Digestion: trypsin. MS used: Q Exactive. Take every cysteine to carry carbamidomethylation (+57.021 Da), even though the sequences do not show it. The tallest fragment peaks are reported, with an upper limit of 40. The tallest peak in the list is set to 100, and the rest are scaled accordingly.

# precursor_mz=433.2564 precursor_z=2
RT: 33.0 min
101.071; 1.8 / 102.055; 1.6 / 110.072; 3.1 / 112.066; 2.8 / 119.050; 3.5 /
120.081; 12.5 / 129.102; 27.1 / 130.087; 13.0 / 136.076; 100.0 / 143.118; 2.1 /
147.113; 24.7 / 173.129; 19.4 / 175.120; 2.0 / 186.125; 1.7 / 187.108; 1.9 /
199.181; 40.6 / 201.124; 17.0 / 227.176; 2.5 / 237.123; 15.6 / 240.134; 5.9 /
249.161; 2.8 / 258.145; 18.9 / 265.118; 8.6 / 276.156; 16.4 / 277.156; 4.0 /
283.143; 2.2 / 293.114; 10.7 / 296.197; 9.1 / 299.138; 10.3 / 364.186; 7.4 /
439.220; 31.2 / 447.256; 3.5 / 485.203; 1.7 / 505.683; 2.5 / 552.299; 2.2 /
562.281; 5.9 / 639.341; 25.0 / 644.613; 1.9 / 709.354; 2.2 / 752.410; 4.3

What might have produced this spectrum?
ILSIYEK [confident, 99%]

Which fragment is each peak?
- 102.055: Imm-E
- 129.102: y1-18
- 130.087: y1-17
- 136.076: Imm-Y
- 147.113: y1
- 173.129: int LS-28
- 199.181: a2
- 201.124: int LS
- 227.176: b2
- 249.161: int IY-28
- 258.145: y2-18
- 265.118: int YE-28
- 276.156: y2
- 277.156: int IY
- 293.114: int YE
- 296.197: b3-18
- 364.186: int SIY
- 439.220: y3
- 552.299: y4
- 639.341: y5

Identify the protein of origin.
DUF721 domain-containing protein (TPE_0779, S5ZT30, Treponema pedis), residues 33 to 39.

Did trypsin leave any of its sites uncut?
It has none.

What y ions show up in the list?
y1, y2, y3, y4 and y5.

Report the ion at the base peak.
m/z 136.076 is assigned as Imm-Y, that is, the immonium ion of tyrosine.